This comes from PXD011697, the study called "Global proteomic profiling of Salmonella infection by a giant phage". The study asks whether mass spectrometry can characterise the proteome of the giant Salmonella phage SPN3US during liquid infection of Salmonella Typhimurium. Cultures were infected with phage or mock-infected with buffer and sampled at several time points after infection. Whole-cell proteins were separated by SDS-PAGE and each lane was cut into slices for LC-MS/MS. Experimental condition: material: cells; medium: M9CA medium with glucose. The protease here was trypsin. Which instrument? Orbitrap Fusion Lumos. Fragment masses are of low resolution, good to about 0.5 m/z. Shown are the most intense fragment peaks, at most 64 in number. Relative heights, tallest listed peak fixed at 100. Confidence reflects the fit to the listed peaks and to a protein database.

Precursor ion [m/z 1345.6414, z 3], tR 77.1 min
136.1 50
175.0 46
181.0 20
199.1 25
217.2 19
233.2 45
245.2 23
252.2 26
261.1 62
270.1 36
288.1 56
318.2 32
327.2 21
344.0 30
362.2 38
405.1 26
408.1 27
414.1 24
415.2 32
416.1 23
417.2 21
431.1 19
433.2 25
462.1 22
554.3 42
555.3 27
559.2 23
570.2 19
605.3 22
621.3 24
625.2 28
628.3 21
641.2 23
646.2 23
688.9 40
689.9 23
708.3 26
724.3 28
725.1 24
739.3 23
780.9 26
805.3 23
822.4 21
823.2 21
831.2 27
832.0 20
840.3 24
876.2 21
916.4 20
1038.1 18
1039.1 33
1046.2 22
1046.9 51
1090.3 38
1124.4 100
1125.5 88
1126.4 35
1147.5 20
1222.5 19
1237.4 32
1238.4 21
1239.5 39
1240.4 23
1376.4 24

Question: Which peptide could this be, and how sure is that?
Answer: YPTAGSSSASEAQPFYVNSPYGITLAHNGNLTNAHELR
Confidence: confident, 99%
Other possibilities: none found

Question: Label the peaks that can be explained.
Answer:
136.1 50 imm(Y)
175.0 46 y1+
181.0 20 ?
199.1 25 ?
217.2 19 b4++
233.2 45 a2+
245.2 23 ?
252.2 26 ?
261.1 62 b2+
270.1 36 y2-H2O+
288.1 56 y2+
318.2 32 ?
327.2 21 ?
344.0 30 b3-H2O+
362.2 38 b3+
405.1 26 a4+
408.1 27 ?
414.1 24 ?
415.2 32 b4-H2O+
416.1 23 ?
417.2 21 y3+
431.1 19 ?
433.2 25 b4+
462.1 22 a5+
554.3 42 y4+
555.3 27 ?
559.2 23 b6-H2O+
570.2 19 ?
605.3 22 ?
621.3 24 ?
625.2 28 y5+
628.3 21 ?
641.2 23 ?
646.2 23 b7-H2O+
688.9 40 ?
689.9 23 ?
708.3 26 ?
724.3 28 ?
725.1 24 ?
739.3 23 y6+
780.9 26 ?
805.3 23 ?
822.4 21 ?
823.2 21 y7-NH3+ or b16++
831.2 27 ?
832.0 20 ?
840.3 24 y7+
876.2 21 ?
916.4 20 ?
1038.1 18 ?
1039.1 33 ?
1046.2 22 y19++
1046.9 51 ?
1090.3 38 ?
1124.4 100 y10+
1125.5 88 y10+ iso1
1126.4 35 ?
1147.5 20 ?
1222.5 19 ?
1237.4 32 b13+
1238.4 21 b13+ iso1
1239.5 39 ?
1240.4 23 ?
1376.4 24 ?

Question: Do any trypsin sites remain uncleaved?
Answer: The peptide contains none.

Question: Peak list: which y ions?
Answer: y1, y2, y3, y4, y5, y6, y7, y10 and y19.

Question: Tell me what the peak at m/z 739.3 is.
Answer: The peak at m/z 739.3 is y6+: the last 6 residues (NAHELR), charge 1+.

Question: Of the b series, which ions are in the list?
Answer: b2, b3, b4 and b13.